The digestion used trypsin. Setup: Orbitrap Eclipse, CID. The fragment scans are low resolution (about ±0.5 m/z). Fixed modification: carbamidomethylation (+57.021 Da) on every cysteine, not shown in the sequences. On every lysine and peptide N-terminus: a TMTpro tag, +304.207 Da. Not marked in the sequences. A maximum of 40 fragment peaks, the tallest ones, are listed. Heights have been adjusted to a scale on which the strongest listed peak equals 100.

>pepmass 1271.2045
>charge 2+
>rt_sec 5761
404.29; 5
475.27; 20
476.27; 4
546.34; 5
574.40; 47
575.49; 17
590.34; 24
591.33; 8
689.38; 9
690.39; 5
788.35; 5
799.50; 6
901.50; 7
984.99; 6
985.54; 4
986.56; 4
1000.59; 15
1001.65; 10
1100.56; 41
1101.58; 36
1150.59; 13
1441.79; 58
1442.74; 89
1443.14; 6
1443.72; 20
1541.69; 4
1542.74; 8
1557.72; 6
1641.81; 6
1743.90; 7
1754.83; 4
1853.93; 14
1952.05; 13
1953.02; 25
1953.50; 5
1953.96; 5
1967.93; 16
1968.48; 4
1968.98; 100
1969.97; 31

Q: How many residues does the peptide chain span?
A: It has 23 residues.

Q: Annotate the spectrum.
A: y6 (590.34) | y7 +V (689.38) | y8 +V (788.35) | y9 +I (901.50) | y10 +V (1000.59) | y15 (1441.79) | y20 (1967.93) | y20++ (984.99) | b1 +V (404.29) | b2 +A (475.27) | b3 +V (574.40) | b6 +PGA (799.50) | b7 +W (985.54) | b8 +D (1100.56) | b13 (1541.69) | b17 (1952.05) | y19-NH3 (1853.93) | a3 (546.34) | b3 isotope (575.49) | y6 isotope (591.33) | y7 isotope (690.39) | y10 isotope (1001.65)

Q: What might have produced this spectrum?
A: VAVPGAWDPSAADVIVVPGGGFR
Chance of being right: 90%

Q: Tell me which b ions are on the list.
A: b1, b2, b3, b6, b7, b8, b13 and b17.

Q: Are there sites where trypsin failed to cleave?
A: None present.